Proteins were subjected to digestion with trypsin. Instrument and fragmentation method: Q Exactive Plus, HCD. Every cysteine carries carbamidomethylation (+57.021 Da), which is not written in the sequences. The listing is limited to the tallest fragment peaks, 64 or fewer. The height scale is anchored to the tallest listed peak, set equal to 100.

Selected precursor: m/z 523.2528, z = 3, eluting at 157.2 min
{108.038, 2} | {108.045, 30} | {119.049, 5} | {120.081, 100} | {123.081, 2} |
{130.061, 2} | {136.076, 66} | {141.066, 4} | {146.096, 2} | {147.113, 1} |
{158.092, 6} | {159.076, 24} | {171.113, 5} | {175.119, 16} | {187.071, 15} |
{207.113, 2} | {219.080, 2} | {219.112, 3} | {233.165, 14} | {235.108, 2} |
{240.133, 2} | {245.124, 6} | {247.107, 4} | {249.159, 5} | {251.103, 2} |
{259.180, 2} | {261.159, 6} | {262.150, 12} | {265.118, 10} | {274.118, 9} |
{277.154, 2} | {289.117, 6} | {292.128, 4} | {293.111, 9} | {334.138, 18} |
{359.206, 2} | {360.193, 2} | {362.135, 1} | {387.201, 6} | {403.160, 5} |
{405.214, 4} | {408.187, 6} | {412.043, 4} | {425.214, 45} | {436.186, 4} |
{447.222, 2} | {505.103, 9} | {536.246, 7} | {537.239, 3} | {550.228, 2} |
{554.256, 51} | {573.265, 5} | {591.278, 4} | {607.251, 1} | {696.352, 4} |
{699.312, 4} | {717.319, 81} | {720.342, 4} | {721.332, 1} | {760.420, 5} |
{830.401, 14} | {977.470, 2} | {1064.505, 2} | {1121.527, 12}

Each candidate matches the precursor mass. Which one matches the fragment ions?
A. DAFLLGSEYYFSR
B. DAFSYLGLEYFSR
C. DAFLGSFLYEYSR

C fits best. Matched ions (b and y): 6 for A, 4 for B and 13 for C.

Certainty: 99%
Peak annotations: 175.119 is y(1), 262.150 is y(2), 425.214 is y(3), 554.256 is y(4), 717.319 is y(5), 830.401 is y(6), 977.470 is y(7), 1064.505 is y(8), 1121.527 is y(9), 187.071 is b(2), 334.138 is b(3), 447.222 is b(4), 591.278 is b(6), 158.092 is y(1)-NH3, 245.124 is y(2)-NH3, 408.187 is y(3)-NH3, 536.246 is y(4)-H2O, 699.312 is y(5)-H2O, 573.265 is b(6)-H2O, 720.342 is b(7)-H2O, 159.076 is a(2), 171.113 is internal LG, 207.113 is internal SF-CO, 219.112 is internal AF, 233.165 is internal FL-CO, 235.108 is internal SF, 249.159 is internal LY-CO, 251.103 is internal YS, 261.159 is internal FL, 265.118 is internal YE-CO, 274.118 is internal GSF-H2O, 277.154 is internal LY, 292.128 is internal GSF, 293.111 is internal YE, 405.214 is internal FLGS, 120.081 is imm F, 136.076 is imm Y